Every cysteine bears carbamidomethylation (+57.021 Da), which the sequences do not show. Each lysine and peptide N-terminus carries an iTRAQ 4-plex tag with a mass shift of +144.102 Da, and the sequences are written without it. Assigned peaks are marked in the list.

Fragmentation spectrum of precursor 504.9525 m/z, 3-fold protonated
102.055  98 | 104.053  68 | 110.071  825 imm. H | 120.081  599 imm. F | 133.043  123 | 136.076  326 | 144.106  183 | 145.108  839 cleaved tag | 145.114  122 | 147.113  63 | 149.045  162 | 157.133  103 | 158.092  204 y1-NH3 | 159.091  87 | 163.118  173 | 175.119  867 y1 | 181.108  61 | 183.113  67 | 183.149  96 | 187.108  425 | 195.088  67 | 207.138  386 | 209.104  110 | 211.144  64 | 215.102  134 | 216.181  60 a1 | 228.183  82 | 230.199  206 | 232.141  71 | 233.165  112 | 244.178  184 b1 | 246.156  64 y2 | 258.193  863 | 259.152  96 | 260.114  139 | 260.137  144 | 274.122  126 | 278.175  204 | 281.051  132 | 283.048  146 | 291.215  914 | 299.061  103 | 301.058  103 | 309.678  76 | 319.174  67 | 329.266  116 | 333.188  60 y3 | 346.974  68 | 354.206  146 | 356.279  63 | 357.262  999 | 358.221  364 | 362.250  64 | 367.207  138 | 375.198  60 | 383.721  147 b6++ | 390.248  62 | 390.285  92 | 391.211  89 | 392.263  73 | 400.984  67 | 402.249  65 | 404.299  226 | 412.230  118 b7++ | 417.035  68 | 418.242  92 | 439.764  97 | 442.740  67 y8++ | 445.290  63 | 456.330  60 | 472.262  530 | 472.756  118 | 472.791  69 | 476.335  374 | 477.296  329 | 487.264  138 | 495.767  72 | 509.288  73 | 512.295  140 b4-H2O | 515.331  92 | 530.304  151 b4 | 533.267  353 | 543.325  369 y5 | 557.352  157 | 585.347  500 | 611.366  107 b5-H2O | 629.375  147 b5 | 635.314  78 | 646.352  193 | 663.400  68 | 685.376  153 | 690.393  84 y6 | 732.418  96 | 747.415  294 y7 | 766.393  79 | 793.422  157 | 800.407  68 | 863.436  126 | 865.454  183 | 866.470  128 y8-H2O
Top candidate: VQGTVHGFPISAR (confident, 99%)
Mods: only the fixed ones
Error: +1.7 ppm
Explained intensity: 29%
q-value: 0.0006
Protein match: Ran-binding protein 10 (Ranbp10, Q6VN19)
Position in protein: 237-249
Neutral mass: 1511.836 Da
Order taken from the database: Q2-T4, P9-I10

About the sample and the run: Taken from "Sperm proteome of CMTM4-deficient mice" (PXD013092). The origin of the sample is Mus musculus. The sample: material: sperm; itraq mix: Cmtm4 knockout and wild type. The peptides come from proteins digested with trypsin. The spectra were recorded on Q Exactive.